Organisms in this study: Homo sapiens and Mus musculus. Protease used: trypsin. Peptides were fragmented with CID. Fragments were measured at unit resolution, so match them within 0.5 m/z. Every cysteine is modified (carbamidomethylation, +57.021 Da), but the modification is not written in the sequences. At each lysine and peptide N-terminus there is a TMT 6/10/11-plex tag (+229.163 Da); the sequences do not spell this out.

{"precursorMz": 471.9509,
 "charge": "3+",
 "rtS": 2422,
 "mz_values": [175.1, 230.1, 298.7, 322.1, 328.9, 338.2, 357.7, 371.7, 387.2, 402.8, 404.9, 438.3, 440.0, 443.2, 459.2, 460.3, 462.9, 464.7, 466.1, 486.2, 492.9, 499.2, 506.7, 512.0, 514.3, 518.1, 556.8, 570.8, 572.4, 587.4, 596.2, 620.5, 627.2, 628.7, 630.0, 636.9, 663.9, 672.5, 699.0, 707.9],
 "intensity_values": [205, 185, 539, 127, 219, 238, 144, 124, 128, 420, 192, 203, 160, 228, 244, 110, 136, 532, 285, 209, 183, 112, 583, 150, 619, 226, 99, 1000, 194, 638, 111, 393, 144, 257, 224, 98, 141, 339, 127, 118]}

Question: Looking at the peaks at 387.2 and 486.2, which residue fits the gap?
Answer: Measured gap 99.0 versus residue mass 99.1: a match to valine (V).

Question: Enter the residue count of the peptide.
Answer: Its length is 10 residues.

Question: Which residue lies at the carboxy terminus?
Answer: Arginine, i.e. R.

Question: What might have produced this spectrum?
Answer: RVQEGEVLVR
Certainty: 98%

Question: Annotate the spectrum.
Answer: 175.1 is y1, 387.2 is y3, 486.2 is y4, 672.5 is y6, 371.7 is b4++, 464.7 is b6++, 514.3 is b7++, 570.8 is b8++, 620.5 is b9++, 466.1 is precursor-H2O+++

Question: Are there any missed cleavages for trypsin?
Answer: Missed after R1; count 1.

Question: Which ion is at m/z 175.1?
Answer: Ion: y1. m/z: 175.1. Corresponds to the last residue (R), charge 1+.

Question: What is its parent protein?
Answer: Isoform 2 of Hyccin 2 (Hycc2, Q8C729-2, Mus musculus), residues 359 to 368.

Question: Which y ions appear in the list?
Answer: y1, y3, y4 and y6.